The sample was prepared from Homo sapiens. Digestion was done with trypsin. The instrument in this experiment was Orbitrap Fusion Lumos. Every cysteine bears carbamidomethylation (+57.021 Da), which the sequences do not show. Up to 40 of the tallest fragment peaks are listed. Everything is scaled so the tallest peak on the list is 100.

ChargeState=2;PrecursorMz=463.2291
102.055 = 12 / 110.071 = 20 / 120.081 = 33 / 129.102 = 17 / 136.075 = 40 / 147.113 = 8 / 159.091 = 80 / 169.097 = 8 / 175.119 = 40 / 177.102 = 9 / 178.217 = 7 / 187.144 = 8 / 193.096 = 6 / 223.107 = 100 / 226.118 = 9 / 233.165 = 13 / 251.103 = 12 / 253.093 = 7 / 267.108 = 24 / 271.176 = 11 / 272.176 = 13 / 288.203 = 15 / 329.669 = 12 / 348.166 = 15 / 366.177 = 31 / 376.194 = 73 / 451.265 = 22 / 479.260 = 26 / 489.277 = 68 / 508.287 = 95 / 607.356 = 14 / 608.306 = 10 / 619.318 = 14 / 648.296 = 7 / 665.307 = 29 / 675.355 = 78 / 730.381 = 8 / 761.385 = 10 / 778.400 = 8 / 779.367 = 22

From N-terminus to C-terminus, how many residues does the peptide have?
Residue count: 8.

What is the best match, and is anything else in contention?
SYWLGSGR
Confidence: highly likely, 95%

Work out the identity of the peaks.
136.075 imm(Y), 159.091 imm(W), 175.119 y1, 223.107 a2, 251.103 b2, 329.669 y6-17^2+, 376.194 y4, 489.277 y5, 675.355 y6
Another precursor seems to contribute: HEVLEGNVGYLR/3 at m/z 462.58, with 267.108 b2, 288.203 y2, 366.177 b3, 451.265 y3, 479.260 b4, 508.287 y4, 607.356 y5, 608.306 b5, 779.367 b7